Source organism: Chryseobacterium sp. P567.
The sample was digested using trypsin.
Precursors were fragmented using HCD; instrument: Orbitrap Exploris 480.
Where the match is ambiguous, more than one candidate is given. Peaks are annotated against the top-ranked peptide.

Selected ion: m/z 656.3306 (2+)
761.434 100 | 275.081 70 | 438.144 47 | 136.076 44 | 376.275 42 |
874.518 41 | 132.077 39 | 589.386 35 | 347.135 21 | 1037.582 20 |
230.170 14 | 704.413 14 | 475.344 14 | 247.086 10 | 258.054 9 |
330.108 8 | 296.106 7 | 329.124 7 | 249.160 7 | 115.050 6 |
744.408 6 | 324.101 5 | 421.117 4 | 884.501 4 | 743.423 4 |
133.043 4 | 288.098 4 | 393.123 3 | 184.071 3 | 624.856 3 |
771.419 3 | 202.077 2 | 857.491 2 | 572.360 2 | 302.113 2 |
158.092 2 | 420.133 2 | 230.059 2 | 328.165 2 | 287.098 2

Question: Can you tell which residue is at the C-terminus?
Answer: K, that is, lysine.

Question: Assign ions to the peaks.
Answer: 761.434 is y(5), 275.081 is b(2), 438.144 is b(3), 136.076 is imm. Y, 376.275 is y(1), 874.518 is y(6), 589.386 is y(3), 1037.582 is y(7), 230.170 is intact tag, 704.413 is y(4), 475.344 is y(2), 247.086 is a(2), 258.054 is b(2)-17, 296.106 is int. C[Carbamidomethyl]Y-28, 744.408 is y(5)-17, 324.101 is int. C[Carbamidomethyl]Y, 421.117 is b(3)-17, 743.423 is y(5)-18, 133.043 is imm. C(cam), 857.491 is y(6)-17, 572.360 is y(3)-17, 420.133 is b(3)-18, 287.098 is int. GDN

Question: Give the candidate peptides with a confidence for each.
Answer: NC[Carbamidomethyl]YIGDNVK[TMT6plex]
Estimated probability: 99%

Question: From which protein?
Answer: Glucose-1-phosphate adenylyltransferase (EG352_04490, A0AAD1DUG9, Chryseobacterium indologenes), residues 377 to 385 (other genes whose proteins hold it: 2).

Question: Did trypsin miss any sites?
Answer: None.

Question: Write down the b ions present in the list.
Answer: b2 and b3.

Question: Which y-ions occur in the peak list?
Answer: y1, y2, y3, y4, y5, y6 and y7.